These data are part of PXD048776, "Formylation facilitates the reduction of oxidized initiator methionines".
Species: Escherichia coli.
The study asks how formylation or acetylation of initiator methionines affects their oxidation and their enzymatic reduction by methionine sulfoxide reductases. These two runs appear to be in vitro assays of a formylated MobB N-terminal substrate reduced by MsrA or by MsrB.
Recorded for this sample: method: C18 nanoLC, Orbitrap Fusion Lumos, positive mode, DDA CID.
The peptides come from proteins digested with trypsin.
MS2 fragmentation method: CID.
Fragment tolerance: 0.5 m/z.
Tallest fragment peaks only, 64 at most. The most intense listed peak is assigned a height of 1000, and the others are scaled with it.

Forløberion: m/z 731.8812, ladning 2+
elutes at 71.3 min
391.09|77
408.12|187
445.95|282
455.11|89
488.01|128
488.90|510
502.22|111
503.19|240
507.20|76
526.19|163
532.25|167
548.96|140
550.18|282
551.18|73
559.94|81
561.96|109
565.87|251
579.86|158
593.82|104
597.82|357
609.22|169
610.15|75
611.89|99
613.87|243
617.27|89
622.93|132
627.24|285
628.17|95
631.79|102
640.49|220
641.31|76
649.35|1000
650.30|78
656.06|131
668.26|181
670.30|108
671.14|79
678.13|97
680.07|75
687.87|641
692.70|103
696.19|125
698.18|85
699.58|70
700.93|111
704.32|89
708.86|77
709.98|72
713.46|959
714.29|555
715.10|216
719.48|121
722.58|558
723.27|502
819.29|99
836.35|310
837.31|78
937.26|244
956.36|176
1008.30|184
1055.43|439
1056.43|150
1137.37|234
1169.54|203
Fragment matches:
  408.12 y_3 +NQF
  507.20 y_4 +V
  836.35 y_7 +SNQ
  937.26 y_8 +T
  1008.30 y_9 +A
  1137.37 y_10 +E
  455.11 b_4
  526.19 b_5 +A
  627.24 b_6 +T
  956.36 b_9 +SNQ
  1055.43 b_10 +V
  1169.54 b_11 +N
  391.09 y_3-NH3
  609.22 b_6-H2O
  696.19 b_7-H2O
  722.58 precursor-H2O^2+
  610.15 b_6-H2O M+1
  628.17 b_6 M+1
  837.31 y_7 M+1
  1056.43 b_10 M+1
Match: VLIEATSNQVNQF (99%)
Mods: none
Formula: C64H103N17O22
Theoretical neutral mass: 1461.7464 Da
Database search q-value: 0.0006
Protein match: D-tagatose-1,6-bisphosphate aldolase subunit GatZ (gatZ, Q8X7H4)
Position in protein: 41-53